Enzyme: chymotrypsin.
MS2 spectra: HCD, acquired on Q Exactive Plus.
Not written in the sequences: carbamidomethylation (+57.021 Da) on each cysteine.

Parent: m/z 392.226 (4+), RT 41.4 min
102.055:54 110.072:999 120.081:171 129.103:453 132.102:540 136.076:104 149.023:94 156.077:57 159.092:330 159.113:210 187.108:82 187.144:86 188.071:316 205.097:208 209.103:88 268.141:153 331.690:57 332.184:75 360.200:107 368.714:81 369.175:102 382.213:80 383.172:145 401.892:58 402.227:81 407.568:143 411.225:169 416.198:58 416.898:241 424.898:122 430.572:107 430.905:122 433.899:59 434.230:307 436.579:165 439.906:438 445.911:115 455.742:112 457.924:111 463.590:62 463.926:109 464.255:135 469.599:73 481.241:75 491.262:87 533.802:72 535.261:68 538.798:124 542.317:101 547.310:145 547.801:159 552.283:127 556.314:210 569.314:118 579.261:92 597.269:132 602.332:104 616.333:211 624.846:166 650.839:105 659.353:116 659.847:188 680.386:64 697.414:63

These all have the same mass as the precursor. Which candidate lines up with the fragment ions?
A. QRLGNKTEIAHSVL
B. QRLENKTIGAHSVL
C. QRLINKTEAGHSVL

QRLGNKTEIAHSVL, labeled A.

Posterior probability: 99%
Fragment annotation: 102.055 (Imm-E) | 110.072 (Imm-H) | 132.102 (y1+) | 268.141 (b2-NH3+) | 416.898 (b11+++) | 445.911 (b12+++) | 455.742 (b8-NH3++) | 464.255 (b8++) | 547.310 (b10-H2O++) | 547.801 (b10-NH3++) | 552.283 (b5-NH3+) | 556.314 (b10++) | 569.314 (b5+) | 616.333 (b11-NH3++) | 624.846 (b11++) | 659.353 (b12-H2O++) | 659.847 (b12-NH3++) | 680.386 (b6-NH3+) | 697.414 (b6+)